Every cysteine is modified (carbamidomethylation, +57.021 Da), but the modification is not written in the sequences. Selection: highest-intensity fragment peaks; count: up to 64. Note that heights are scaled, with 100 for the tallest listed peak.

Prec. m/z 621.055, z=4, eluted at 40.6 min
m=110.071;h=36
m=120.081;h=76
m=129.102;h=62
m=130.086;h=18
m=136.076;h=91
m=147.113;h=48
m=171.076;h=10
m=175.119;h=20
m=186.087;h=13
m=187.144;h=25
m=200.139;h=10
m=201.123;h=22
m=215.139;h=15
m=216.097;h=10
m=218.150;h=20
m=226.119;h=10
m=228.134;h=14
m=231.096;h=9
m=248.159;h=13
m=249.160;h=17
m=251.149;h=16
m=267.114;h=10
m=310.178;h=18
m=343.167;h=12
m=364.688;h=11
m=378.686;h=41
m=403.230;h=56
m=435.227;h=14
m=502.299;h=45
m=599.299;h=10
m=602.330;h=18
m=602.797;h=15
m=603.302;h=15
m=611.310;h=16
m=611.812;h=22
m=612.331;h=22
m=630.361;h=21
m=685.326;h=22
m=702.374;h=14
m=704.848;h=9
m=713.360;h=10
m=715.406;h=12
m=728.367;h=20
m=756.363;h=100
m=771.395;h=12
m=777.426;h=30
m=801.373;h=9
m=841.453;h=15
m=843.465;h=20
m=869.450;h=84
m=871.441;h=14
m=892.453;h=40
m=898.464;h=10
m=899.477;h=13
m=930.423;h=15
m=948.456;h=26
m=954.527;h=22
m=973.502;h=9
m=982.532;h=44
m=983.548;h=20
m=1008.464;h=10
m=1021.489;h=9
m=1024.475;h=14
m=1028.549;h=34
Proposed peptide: TSRPENAIIYSNNEDFQVGQAK
Estimated confidence: firm, 99%
PTMs: none; Bonds covered: 12 of 21
Identified fragments: F immonium = 120.081, y(1)-H2O = 129.102, y(1)-NH3 = 130.086, Y immonium = 136.076, y(1) = 147.113, b(2)-H2O = 171.076, NA internal = 186.087, y(2)-H2O = 200.139, y(2)-NH3 = 201.123, y(2) = 218.150, QV internal = 228.134, b(6) 2+ = 343.167, b(7) 2+ = 378.686, y(4) = 403.230, b(8) 2+ = 435.227, y(5) = 502.299, y(6) = 630.361, b(6) = 685.326, a(7) = 728.367, b(7) = 756.363, y(7) = 777.426, a(8) = 841.453, b(8) = 869.450, y(8) = 892.453, b(9) = 982.532, y(9) = 1021.489
Looks chimeric with: TLGQQLNAELR/2 at m/z 621.84, with y(1) = 175.119, b(2) = 215.139, y(5) = 602.330, y(6) = 715.406, y(7) = 843.465, y(9) = 1028.549

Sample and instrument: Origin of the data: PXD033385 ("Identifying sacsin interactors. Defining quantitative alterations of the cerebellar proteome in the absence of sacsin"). Organisms in this study: Homo sapiens and Mus musculus. The sample: strain: C57BL/6; material: cerebellum; genotype: Sacs knockout; extract: whole tissue lysate (8 M urea); method: Orbitrap Exploris 480. Proteolysis was carried out with trypsin. MS/MS fragmentation: HCD.